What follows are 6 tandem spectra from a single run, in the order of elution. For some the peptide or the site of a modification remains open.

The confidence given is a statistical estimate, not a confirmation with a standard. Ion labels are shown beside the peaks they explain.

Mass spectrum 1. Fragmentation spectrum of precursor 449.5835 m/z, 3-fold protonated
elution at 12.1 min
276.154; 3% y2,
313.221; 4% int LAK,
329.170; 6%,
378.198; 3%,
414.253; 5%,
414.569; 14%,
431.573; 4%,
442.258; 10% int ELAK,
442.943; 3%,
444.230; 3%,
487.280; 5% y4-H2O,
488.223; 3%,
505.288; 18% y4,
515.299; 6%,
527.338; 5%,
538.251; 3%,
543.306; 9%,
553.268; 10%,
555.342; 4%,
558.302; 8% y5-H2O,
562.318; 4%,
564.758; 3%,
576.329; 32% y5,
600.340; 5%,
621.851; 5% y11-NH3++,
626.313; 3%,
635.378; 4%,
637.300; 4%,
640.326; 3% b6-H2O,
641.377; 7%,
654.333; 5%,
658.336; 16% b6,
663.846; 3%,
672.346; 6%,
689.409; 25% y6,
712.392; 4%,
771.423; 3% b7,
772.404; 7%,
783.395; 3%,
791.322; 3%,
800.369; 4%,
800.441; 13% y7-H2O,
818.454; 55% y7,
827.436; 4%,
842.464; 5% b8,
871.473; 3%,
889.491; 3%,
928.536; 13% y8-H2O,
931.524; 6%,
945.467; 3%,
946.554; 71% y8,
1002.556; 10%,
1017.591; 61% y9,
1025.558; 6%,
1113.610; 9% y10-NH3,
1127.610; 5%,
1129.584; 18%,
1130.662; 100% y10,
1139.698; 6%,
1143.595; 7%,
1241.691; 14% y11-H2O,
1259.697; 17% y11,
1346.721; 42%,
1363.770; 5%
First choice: SELAKELAKTEK
Chance of being right: 99%
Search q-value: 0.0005
Order taken from the database: K9-T10, E11-K12

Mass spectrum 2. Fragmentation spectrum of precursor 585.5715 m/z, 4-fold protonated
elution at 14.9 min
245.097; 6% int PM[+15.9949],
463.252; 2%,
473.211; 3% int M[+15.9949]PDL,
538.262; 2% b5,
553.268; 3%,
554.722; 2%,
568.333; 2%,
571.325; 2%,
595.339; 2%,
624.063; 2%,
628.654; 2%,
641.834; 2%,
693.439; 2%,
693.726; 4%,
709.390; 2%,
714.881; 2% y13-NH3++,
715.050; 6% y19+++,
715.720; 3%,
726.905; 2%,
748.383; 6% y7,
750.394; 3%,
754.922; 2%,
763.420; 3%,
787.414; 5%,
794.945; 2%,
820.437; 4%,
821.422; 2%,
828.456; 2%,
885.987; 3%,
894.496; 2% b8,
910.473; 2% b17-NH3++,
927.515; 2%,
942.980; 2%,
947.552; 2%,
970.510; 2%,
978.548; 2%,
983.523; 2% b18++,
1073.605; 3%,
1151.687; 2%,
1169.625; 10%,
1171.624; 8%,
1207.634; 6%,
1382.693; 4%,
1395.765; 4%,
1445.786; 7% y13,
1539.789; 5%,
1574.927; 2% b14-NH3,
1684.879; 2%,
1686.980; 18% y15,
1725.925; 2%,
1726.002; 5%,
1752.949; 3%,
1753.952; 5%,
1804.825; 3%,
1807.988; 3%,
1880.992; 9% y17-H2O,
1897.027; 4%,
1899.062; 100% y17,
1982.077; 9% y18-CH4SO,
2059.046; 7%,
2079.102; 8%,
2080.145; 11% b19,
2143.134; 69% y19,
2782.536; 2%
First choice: PVPM[+15.9949]PDLKNVRSKIGSTENLK
Chance of being right: 65%

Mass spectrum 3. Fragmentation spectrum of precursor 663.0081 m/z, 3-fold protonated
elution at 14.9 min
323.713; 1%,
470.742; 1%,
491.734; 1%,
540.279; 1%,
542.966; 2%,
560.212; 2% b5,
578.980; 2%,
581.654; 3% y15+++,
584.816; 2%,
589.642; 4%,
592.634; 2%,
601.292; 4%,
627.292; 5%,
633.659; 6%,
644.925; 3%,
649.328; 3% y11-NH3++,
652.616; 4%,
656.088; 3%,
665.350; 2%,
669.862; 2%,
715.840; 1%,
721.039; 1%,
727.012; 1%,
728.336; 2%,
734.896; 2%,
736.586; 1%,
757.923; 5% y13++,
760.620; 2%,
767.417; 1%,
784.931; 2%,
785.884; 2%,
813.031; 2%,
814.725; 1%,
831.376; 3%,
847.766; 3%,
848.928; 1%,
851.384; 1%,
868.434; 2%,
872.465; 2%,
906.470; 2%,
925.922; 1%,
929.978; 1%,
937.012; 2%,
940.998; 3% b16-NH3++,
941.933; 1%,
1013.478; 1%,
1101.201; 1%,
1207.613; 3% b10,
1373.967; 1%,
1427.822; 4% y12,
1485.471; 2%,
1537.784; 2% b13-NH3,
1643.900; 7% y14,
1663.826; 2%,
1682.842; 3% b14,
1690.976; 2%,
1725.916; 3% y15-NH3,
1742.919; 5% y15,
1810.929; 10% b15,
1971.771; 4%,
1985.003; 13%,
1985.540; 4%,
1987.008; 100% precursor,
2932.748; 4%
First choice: DEVESLIKRHEAFQKSA
Chance of being right: 90%
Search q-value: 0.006
From protein: Spectrin beta chain, non-erythrocytic 2 (Sptbn2, Q9QWN8)
Residues: 2046-2062
Protein's organism: Rattus norvegicus
Order taken from the database: D1-E2, L6-H10, E11-Q14, S16-A17

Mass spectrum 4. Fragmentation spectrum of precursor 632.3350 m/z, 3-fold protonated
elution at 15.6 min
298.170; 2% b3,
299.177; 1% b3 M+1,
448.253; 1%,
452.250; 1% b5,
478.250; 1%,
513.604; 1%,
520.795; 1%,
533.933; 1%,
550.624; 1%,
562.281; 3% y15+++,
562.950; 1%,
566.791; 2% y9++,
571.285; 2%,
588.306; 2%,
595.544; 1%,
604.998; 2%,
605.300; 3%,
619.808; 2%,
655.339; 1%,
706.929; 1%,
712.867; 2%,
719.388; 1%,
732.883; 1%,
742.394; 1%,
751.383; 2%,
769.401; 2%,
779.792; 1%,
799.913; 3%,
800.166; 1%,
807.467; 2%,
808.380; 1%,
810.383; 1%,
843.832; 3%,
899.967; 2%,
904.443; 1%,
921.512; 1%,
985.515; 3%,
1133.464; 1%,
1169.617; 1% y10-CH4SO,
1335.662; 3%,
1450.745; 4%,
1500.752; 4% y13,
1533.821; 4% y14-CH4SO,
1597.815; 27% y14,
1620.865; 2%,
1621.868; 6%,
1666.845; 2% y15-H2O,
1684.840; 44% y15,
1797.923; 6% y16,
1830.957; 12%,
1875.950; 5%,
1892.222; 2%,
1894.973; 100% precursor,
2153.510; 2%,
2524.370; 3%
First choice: PISPGPLTPM[+15.9949]REKDVLE
Chance of being right: 90%
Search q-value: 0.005
From protein: Microtubule-associated protein 2 (Map2, P15146)
Residues: 283-299
Protein's organism: Rattus norvegicus
Order taken from the database: P6-T8, P9-E17

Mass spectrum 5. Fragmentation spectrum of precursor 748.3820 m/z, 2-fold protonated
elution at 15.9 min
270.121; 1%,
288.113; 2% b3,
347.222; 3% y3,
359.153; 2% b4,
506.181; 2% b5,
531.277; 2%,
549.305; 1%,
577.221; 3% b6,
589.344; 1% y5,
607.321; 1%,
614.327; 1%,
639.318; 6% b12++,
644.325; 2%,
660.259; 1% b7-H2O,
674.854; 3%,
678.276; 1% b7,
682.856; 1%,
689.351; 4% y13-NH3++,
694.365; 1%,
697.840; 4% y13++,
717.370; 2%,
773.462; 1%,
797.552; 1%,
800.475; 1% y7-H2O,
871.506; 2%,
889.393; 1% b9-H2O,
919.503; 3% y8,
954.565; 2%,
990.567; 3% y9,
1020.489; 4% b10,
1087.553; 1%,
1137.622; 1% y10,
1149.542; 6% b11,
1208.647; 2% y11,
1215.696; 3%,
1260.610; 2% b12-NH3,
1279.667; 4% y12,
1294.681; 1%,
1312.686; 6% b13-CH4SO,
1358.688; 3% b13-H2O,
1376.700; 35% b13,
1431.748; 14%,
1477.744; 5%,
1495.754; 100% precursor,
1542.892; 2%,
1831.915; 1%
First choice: TDAAM[+15.9949]ATKTLEKVT
Chance of being right: 99%
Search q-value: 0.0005
From protein: Microtubule-associated protein 2 (Map2, P15146)
Residues: 508-521
Protein's organism: Rattus norvegicus
Order taken from the database: K8-T9

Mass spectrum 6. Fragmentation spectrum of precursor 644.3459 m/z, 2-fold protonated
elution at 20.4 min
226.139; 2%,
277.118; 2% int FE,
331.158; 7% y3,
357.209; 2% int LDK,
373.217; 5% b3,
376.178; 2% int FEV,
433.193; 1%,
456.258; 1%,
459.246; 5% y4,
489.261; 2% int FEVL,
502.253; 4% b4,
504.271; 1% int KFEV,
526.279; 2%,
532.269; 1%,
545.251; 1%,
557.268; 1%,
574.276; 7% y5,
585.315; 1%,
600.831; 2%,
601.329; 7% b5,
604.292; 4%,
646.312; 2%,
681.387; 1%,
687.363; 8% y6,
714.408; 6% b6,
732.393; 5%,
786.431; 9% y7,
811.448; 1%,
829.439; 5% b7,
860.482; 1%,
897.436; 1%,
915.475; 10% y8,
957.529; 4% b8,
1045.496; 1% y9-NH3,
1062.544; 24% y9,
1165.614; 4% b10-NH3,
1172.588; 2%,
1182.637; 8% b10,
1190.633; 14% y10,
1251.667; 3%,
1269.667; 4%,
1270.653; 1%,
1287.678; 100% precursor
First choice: PKFEVLDKPQS
Chance of being right: 99%
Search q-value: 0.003
From protein: ATP synthase peripheral stalk subunit F6, mitochondrial (Atp5pf, P21571)
Residues: 98-108
Protein's organism: Rattus norvegicus
Order taken from the database: P9-Q10

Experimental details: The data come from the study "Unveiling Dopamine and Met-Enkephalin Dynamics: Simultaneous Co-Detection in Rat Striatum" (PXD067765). The sample material stems from Rattus norvegicus. Fast-scan cyclic voltammetry at carbon microelectrodes was used to co-detect dopamine and met-enkephalin release in rat striatal slices under electrical stimulation of varying parameters. Peptides released from slices were captured on C18 microbeads and analysed by mass spectrometry to validate the enkephalin signals. The sample: material: striatal slice releasate; extract: C18 microbead capture. Measurement was carried out with no protease digestion. Analysis was carried out on timsTOF Pro 2.